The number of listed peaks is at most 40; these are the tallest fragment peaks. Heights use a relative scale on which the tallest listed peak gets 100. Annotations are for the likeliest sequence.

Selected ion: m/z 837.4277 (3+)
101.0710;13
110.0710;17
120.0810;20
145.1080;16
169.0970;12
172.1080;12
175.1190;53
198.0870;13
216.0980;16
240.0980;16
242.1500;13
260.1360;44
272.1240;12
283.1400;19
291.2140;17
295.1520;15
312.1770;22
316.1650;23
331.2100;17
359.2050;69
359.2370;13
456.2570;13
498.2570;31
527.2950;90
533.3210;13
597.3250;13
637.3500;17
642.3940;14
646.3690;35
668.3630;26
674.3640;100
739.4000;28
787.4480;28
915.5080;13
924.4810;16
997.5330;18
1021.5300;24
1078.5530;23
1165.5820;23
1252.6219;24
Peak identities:
- 674.3640: b5
- 527.2950: b4
- 359.2050: b2
- 175.1190: y1
- 260.1360: b1
- 646.3690: a5
- 498.2570: y3
- 787.4480: b6
- 739.4000: y6
- 668.3630: y5
- 1252.6219: y12
- 1021.5300: y9
- 1165.5820: y11
- 1078.5530: y10
- 316.1650: internal PAF
- 312.1770: y2
- 120.0810: immonium F
- 283.1400: internal PGQ
- 110.0710: immonium H
- 331.2100: a2
- 145.1080: intact tag
- 216.0980: internal QS
- 924.4810: y8
- 295.1520: y2-NH3
- 242.1500: internal LQ
- 915.5080: b7
- 456.2570: b3
- 597.3250: y4
- 198.0870: internal QS-H2O
- 101.0710: immonium Q
- 169.0970: internal PA
Matches:
#1 (+144.10)-DVPAFLQQSQSSGPGQAAVWHR, 99%
Modified residues: an iTRAQ 4-plex tag on the N-terminus | Elemental formula: C108[13C]3H168N33[15N]O33 | Calculated monoisotopic mass: 2509.2584 Da | Precursor error: +1.1 ppm | Bonds covered: 18 of 21 | Source protein: 26S proteasome non-ATPase regulatory subunit 13 (Psmd13, Q9WVJ2) | Taxon: Mus musculus | Neutral mass: 2509.261 Da | Residues whose order the peaks leave open: Q8-Q10, G15-Q16

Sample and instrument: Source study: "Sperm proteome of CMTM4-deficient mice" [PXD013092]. Material from Mus musculus was analysed. Sample details: material: sperm; itraq mix: Cmtm4 knockout and wild type. Protease used: trypsin. Recorded on Q Exactive.